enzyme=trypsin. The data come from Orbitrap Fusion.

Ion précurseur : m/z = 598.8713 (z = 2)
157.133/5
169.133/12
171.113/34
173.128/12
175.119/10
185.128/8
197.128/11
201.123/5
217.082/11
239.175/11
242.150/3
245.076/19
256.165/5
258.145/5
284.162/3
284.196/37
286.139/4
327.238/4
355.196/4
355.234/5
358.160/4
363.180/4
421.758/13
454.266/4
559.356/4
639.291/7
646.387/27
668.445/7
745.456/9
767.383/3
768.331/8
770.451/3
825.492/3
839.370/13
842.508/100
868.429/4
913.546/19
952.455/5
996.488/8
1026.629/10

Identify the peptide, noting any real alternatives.
1. VALAPVSAVLTR | near certain, 99%

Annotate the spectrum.
157.13 is int(AL-CO) | 169.13 is int(PV-CO) | 171.11 is b2 | 175.12 is y1 | 185.13 is int(AL) | 197.13 is int(PV) | 256.17 is int(ALA) | 258.15 is int(VSA) | 284.16 is int(PVS) | 284.20 is b3 | 327.24 is a4 | 355.20 is int(APVS) | 355.23 is b4 | 421.76 is y8++ | 454.27 is int(PVSAV) | 559.36 is y5 | 646.39 is y6 | 745.46 is y7 | 842.51 is y8 | 913.55 is y9 | 1026.63 is y10
Another precursor seems to contribute: DELAEFEGMR (2+), giving 245.08 is b2 | 358.16 is b3 | 363.18 is y3 | 639.29 is y5 | 768.33 is y6 | 839.37 is y7 | 952.46 is y8